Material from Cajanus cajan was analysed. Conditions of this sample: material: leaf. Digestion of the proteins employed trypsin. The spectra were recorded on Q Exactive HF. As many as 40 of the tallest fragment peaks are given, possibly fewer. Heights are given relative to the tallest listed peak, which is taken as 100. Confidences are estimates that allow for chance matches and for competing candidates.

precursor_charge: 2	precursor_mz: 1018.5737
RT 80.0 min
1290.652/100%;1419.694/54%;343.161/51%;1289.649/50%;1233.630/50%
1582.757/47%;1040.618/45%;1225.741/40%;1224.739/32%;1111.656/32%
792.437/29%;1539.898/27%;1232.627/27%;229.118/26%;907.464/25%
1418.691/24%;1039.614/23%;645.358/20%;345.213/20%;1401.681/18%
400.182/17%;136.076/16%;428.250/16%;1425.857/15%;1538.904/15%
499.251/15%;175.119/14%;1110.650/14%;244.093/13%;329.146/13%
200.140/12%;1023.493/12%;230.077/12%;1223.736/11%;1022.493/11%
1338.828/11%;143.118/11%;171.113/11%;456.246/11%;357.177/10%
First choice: AVDNVNSIIAPALIGKDPTK (0.90)
Molecular formula: C90H154N24O29; Theoretical neutral mass: 2035.1314 Da; Error: +0.7 ppm; Share of listed intensity explained: 14%; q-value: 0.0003; Source protein: phosphopyruvate hydratase (KK1_010181, A0A151TV65)
Annotation: 143.118 [a2], 171.113 [b2], 345.213 [y3], 400.182 [b4], 499.251 [b5], 645.358 [y6], 1039.614 [y10], 1110.650 [y11], 1223.736 [y12]
Further peaks fit a co-eluting peptide: VENLYEGPLDDQYAAAIR (2+, m/z 1019.00): 175.119 [y1], 229.118 [b2], 343.161 [b3], 456.246 [b4], 792.437 [y7], 907.464 [y8], 1022.493 [y9], 1232.627 [y11], 1289.649 [y12], 1418.691 [y13]